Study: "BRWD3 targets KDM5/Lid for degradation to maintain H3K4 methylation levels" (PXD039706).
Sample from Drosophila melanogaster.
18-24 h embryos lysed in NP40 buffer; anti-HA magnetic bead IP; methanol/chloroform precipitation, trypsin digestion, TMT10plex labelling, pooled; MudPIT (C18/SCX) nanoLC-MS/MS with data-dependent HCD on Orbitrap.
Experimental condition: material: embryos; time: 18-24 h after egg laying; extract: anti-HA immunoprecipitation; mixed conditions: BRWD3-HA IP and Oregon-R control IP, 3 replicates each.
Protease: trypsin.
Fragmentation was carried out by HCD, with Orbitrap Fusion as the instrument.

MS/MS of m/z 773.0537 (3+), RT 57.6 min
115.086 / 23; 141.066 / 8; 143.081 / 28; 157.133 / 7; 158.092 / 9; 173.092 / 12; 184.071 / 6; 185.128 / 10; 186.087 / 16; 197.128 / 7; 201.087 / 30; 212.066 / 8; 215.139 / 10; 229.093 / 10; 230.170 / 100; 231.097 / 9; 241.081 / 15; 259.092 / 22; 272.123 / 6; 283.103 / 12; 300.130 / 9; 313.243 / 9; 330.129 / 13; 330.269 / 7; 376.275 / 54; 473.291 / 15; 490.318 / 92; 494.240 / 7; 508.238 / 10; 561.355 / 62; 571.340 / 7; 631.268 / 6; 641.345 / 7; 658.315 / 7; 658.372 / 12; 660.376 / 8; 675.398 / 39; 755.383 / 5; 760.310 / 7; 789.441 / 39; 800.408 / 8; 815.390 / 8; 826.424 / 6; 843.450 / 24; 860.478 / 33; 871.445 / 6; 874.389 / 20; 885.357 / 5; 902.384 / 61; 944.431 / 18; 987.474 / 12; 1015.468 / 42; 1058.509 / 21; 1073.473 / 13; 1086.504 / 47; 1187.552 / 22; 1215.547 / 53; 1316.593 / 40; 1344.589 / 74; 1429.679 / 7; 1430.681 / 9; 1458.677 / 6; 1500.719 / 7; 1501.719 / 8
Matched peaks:
ion	m/z
intact tag	230.170
y2	490.318
b12	1344.589
y3	561.355
b8	902.384
y1	376.275
b11	1215.547
b10	1086.504
b9	1015.468
a12	1316.593
y5	789.441
y4	675.398
y6	860.478
AE internal	201.087
b2	143.081
y6-NH3	843.450
a2	115.086
a11	1187.552
EE internal	259.092
a10	1058.509
a8	874.389
AN internal	186.087
y2-NH3	473.291
EE-H2O internal	241.081
AEE internal	330.129
a9	987.474
AE-CO internal	173.092
y4-NH3	658.372
LA internal	185.128
NN internal	229.093
b9++	508.238
ANN internal	300.130
AN-CO internal	158.092
ET internal	231.097
b6	658.315
LA-CO internal	157.133
b3	272.123
b8-NH3	885.357
Proposed peptide: AAETERDELAEEIANNANK[TMT6plex], 0.99
Modifications: a TMT 6/10/11-plex tag on K19
Calculated mass: 2316.1396 Da
Matched intensity: 84%
Bonds covered: 14 of 18
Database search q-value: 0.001
Residues whose order the peaks leave open: T4-R6, D7-E8